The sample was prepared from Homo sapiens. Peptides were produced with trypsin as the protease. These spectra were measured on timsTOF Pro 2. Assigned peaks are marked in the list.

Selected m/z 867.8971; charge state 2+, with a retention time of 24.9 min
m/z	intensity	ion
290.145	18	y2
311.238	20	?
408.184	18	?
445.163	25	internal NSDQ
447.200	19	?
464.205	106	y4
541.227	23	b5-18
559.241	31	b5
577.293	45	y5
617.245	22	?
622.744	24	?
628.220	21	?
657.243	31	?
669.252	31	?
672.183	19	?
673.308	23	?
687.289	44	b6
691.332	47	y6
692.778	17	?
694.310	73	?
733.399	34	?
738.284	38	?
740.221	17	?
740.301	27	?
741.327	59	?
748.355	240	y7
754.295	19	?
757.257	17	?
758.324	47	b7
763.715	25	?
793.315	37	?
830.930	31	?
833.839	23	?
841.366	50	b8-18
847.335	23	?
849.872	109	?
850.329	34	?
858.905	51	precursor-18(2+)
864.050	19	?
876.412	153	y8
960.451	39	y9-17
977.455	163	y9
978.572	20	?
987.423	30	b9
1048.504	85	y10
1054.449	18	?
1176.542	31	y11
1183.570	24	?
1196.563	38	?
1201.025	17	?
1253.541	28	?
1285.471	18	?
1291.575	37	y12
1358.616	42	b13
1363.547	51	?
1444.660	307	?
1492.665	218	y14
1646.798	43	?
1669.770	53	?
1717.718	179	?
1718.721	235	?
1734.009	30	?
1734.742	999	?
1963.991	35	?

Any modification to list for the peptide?
Nope.

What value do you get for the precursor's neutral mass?
The neutral mass is 1733.780 Da, from (m/z − 1.00728) × 2.

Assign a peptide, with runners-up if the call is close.
EINSDQATQGNISSDR (prob. 99%)

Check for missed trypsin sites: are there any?
Zero.

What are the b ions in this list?
b5, b6, b7, b9 and b13.